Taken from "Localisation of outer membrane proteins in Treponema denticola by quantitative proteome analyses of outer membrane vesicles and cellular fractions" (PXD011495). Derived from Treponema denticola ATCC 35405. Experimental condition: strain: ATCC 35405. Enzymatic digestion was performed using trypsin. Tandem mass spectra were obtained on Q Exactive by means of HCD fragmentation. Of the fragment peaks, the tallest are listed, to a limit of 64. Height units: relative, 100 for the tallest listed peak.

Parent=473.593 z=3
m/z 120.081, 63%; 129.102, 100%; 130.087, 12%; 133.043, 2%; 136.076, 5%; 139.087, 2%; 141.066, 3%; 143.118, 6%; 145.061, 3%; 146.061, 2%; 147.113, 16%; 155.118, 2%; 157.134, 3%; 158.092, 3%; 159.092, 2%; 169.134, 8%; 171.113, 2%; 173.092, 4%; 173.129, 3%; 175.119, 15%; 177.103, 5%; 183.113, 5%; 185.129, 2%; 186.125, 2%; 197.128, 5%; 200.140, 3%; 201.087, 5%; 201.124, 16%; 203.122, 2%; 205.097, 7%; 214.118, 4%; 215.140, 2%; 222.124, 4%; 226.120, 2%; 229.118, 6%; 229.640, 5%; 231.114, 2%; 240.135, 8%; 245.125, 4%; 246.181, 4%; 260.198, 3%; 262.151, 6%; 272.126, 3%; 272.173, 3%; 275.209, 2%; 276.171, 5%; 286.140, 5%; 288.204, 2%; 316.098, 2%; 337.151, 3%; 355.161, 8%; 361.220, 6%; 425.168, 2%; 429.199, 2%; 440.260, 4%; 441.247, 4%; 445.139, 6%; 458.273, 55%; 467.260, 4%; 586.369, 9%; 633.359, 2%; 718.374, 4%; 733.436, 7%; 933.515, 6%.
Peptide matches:
1. EKDIGE(me)FKPVSR - 0.85
2. anything else - 0.15
Mods: methylation on E6; Monoisotopic mass: 1417.7565 Da; Organism: Treponema denticola; Measured neutral mass: 1417.757 Da
Ions assigned: {"120.08": "immonium F", "143.12": "internal IG-CO", "158.09": "y1-NH3", "169.13": "internal PV-CO", "171.11": "internal IG", "173.09": "internal GE(me)-CO", "175.12": "y1", "197.13": "internal PV", "201.09": "internal GE(me)", "201.12": "internal DI-CO", "229.12": "internal DI", "229.64": "y4^2+", "240.14": "b2-H2O", "245.13": "y2-NH3", "262.15": "y2", "276.17": "internal FK", "286.14": "internal DIG", "355.16": "b3-H2O", "361.22": "y3", "429.20": "internal DIGE(me)", "440.26": "y4-H2O", "441.25": "y4-NH3", "458.27": "y4", "467.26": "y8^2+", "586.37": "y5", "733.44": "y6", "933.52": "y8"}